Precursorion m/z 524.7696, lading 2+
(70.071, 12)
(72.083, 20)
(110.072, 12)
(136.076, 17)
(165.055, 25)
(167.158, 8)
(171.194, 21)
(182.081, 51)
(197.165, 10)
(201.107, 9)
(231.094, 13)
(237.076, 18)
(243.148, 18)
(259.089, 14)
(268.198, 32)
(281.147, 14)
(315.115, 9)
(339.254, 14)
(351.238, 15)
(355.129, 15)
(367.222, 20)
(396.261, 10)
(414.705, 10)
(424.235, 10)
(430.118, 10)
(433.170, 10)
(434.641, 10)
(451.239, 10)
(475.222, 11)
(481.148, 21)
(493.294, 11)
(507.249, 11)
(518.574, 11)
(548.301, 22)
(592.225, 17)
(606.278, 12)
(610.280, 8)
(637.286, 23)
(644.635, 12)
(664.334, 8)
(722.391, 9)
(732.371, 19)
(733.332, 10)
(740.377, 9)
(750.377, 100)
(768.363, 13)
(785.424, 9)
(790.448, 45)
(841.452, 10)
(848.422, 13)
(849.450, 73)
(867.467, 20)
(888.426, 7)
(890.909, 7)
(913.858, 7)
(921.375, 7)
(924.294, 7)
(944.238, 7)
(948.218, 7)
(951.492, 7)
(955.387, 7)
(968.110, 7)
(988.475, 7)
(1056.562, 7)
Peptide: EENKPGIVY (near certain)
PTMs: none
Elemental formula: C47H73N11O16
Monoisotopic mass: 1047.5237 Da
Matched intensity: 44%
Bonds covered: 4 of 8
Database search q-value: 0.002
Protein match: B- and T-lymphocyte attenuator (BTLA, Q7Z6A9)
Residues: 249-257
Species: Homo sapiens
Observed mass: 1047.525 Da
Order taken from the database: N3-K4, P5-I7
Fragment annotation: 72.083 immonium V | 136.076 immonium Y | 182.081 y1 | 231.094 a2 | 259.089 b2 | 281.147 y2 | 355.129 b3-H2O | 396.261 int. KPGI | 451.239 y8-H2O²⁺ | 548.301 y5 | 637.286 b6-H2O | 750.377 b7-H2O | 790.448 y7 | 849.450 b8-H2O | 867.467 b8

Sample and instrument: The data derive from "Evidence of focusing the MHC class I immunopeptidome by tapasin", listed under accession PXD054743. Species sampled: Homo sapiens. Conditions of this sample: strain: LCL 721.220; material: B-lymphoblast cell line; genotype: HLA-B*44:02 with tapasin; extract: MHC class I immunoaffinity purified peptides, acid eluted; fraction: 1. No digest: the peptides were measured without adding a protease. Instrument: TripleTOF 5600.